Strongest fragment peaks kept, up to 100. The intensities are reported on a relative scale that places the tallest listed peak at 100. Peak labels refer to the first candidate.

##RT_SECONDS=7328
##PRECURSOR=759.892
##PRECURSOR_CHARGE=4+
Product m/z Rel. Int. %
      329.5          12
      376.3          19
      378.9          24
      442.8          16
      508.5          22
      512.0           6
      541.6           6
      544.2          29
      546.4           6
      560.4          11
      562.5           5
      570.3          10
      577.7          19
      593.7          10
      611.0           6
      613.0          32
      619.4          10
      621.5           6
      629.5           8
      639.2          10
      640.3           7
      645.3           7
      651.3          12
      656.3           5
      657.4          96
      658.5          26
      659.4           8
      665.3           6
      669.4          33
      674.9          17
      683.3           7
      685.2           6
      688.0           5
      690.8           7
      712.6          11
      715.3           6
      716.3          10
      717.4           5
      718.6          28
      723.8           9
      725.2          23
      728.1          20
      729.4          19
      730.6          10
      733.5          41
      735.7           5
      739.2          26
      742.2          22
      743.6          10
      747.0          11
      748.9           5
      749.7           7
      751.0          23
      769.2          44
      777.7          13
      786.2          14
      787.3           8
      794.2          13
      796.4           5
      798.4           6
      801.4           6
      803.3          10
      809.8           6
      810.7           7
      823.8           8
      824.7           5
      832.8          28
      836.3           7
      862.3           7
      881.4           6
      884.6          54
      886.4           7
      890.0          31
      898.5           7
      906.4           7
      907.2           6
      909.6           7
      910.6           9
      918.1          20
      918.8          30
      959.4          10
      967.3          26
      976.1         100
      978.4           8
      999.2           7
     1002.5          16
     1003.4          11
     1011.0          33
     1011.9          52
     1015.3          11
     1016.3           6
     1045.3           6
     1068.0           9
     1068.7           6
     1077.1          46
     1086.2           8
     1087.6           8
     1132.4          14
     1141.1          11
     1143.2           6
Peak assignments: 976.1 y_16++; 657.4 b_4; 884.6 b_6; 1011.9 y_17++; 1077.1 y_18++; 769.2 y_12++; 733.5 y_11++; 669.4 y_10++; 613.0 y_15+++ or y_9++; 890.0 y_14++; 918.8 y_15++; 544.2 b_3; 718.6 y_18+++; 658.5 b_4 iso1; 751.0 b_12++; 376.3 y_1; 674.9 y_17+++; 651.3 y_16+++; 1141.1 y_19++; 570.3 y_3; 798.4 y_5
Proposed peptide: [TMT6plex]-ENALVQMADGNQAQLAMSHLN[Deamidated]GHK[TMT6plex]
Certainty: 0.98
Molecular formula: C122[13C]8H212N36[15N]2O41S2
Organism: Homo sapiens
Order not fixed by the main ion series: E1-A3, N11-Q12, L15-H19, L20-N21, G22-H23

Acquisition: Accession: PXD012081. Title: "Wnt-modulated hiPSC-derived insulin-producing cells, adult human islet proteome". Sample species: Homo sapiens. Experimental condition: run type: fraction series; material: hiPSC-derived pancreatic endocrine cells and adult pancreatic islets (mixed in TMT pool); extract: basic pH reversed-phase peptide fraction. Proteins were proteolysed with trypsin. Recorded with CID fragmentation (instrument: Orbitrap Fusion). The fragment scans are low resolution (about ±0.5 m/z).